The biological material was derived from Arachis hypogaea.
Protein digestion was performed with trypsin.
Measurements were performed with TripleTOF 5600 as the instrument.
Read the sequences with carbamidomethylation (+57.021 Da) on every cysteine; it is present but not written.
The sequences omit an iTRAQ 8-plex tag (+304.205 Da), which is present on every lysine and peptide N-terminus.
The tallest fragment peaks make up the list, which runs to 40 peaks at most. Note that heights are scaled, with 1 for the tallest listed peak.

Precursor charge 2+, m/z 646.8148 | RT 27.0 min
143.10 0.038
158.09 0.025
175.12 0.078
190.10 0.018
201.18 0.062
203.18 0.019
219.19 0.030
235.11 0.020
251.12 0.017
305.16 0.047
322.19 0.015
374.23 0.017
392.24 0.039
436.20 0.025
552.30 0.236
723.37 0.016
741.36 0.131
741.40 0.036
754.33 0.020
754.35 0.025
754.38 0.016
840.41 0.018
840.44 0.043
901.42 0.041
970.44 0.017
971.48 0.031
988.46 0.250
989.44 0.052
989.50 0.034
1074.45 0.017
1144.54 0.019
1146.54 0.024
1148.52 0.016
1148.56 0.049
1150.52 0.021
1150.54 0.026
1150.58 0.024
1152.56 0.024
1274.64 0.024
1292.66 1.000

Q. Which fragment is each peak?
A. 158.09 (y_1-NH3), 175.12 (y_1), 305.16 (y_2-NH3), 322.19 (y_2), 392.24 (b_1), 436.20 (y_3-NH3), 552.30 (y_4), 723.37 (b_4-H2O), 741.36 (b_4), 754.35 (y_6), 840.44 (b_5), 901.42 (y_7), 971.48 (b_6), 1292.66 (precursor)

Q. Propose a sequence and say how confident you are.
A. SFSDVMFR, probability 99%

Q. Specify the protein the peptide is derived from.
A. Formate--tetrahydrofolate ligase (Ahy_A09g041768, A0A445BDW2), residues 189 to 196 (not unique: other genes encoding it, 2).